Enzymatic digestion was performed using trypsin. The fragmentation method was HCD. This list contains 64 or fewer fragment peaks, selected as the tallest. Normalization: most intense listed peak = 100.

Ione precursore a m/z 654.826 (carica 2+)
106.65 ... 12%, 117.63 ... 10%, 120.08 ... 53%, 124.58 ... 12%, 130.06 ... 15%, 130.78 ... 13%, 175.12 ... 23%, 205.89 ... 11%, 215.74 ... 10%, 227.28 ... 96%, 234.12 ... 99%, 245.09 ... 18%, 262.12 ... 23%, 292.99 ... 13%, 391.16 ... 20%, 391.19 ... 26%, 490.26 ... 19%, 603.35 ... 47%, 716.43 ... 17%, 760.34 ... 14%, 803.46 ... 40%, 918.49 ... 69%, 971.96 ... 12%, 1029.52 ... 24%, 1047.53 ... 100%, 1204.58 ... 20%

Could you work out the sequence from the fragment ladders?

The neutral mass of the precursor (m/z 654.826, 2+) is 1307.637 Da.

y series, C-terminal residue first, counted from water plus a proton (19.018):
y1 175.12: +156.10 = R
y3 391.19: +216.07 = a gap that could be D + T, or E + S
y4 490.26: +99.07 = V
y5 603.35: +113.09 = L/I
y6 716.43: +113.08 = L/I
y7 803.46: +87.03 = S
y8 918.49: +115.03 = D
y9 1047.53: +129.04 = E
Intact peptide (MH+) less the final y ion: 261.11 = a gap that could be F + N

b series, read from the N-terminus, starting from a proton (1.007):
b2 262.12: +261.11 = a gap that could be F + N
b3 391.16: +129.04 = E

From these steps alone: (261.11 Da)EDSLLV(216.07 Da)R. L = Leu or Ile.

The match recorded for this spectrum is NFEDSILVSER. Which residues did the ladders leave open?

- NF: calculated 261.111, observed 261.11
- SE: calculated 216.075, observed 216.07
Calculated mass 1307.636 Da; observed 1307.637 Da.

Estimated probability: 99%
Peak labels:
ion	m/z
y1	175.12
y3	391.19
y4	490.26
y5	603.35
y6	716.43
y7	803.46
y8	918.49
y9	1047.53
b2	262.12
b3	391.16
y9-18	1029.52
b2-17	245.09
a2	234.12
immonium F	120.08